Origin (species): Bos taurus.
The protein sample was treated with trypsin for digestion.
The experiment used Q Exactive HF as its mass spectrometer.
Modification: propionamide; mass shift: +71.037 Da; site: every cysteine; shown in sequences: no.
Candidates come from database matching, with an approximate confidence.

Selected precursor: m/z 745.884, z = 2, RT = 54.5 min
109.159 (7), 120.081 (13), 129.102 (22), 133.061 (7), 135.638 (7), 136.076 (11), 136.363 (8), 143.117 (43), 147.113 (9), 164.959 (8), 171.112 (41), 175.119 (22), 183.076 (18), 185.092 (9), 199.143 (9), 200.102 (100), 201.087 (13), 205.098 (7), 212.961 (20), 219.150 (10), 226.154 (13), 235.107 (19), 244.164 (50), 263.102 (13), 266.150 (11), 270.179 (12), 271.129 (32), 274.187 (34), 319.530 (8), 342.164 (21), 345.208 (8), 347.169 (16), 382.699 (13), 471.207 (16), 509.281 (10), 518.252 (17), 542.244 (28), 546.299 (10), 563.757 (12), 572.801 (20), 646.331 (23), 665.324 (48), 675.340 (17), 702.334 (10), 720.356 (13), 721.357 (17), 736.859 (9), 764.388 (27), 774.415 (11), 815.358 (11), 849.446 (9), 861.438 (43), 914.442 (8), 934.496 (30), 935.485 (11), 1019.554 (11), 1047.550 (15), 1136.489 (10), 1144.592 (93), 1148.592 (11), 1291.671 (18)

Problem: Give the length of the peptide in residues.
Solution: 15 amino acid residues.

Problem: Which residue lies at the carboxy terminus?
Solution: R, that is, arginine.

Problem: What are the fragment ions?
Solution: y1+ +R at 175.119, y2+ +V at 274.187, y6+ at 546.299, y7+ +E at 675.340, y8+ +V at 774.415, y9+ +S at 861.438, y11+ +SV at 1047.550, y12+ +P at 1144.592, y12++ at 572.801, y13+ +F at 1291.671, y13++ at 646.331, b2+ +AQ at 200.102, b3+ +F at 347.169, b2-NH3+ at 183.076, imm F at 120.081

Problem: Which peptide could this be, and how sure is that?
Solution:
1) AQFPSVSVEASGGVR | 99%

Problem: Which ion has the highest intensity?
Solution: m/z 200.102 is labelled b2+, which refers to the first 2 residues (AQ), charge 1+.

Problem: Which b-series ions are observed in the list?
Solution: b2 and b3.

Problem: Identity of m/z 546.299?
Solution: The peak at m/z 546.299 is y6+: the last 6 residues (ASGGVR), charge 1+.